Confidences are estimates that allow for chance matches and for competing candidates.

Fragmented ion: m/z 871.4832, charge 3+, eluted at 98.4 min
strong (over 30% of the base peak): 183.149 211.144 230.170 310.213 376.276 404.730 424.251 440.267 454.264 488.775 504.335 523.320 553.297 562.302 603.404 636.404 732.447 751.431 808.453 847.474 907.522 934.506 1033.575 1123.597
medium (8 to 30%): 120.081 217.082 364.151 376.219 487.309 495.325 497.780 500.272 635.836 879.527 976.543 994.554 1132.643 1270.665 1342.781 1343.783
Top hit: [+229.1629]-GHVIDGVSEFPLVVSDEVQK[+229.1629]
Confidence: almost certain
Mods: a TMT 6/10/11-plex tag on the N-terminus and a TMT 6/10/11-plex tag on K20; Theoretical neutral mass: 2611.4263 Da; Matched intensity: 97%; Bonds covered: 17 of 19; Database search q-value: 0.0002; Measured neutral mass: 2611.428 Da; Residues whose order the peaks leave open: G1-H2, P11-L12
What each peak is:
120.081,imm(F)
183.149,internal PL-CO
211.144,internal PL
217.082,internal SE
230.170,intact tag
310.213,internal PLV
364.151,internal SEF
376.219,b5++
376.276,y1+
404.730,b6++
424.251,b2+
454.264,b7++
487.309,y2-NH3+
488.775,b8-H2O++
495.325,a3+
497.780,b8++
504.335,y2+
523.320,b3+
553.297,b9-H2O++
562.302,b9++
603.404,y3+
635.836,b10++
636.404,b4+
732.447,y4+
751.431,b5+
808.453,b6+
847.474,y5+
879.527,a7+
907.522,b7+
934.506,y6+
976.543,b8-H2O+
994.554,b8+
1033.575,y7+
1123.597,b9+
1132.643,y8+
1270.665,b10+
1342.781,y10+
1343.783,y10+ 13C

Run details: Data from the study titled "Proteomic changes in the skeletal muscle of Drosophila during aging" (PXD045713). Origin (species): Drosophila melanogaster. Experimental condition: run type: fraction series; strain: w1118; material: thorax (skeletal muscle), male; mixed conditions: age 1 week and 8 weeks; fraction: 15. The proteins underwent trypsin digestion. The mass spectrometer used was Orbitrap Fusion, with HCD as the fragmentation method.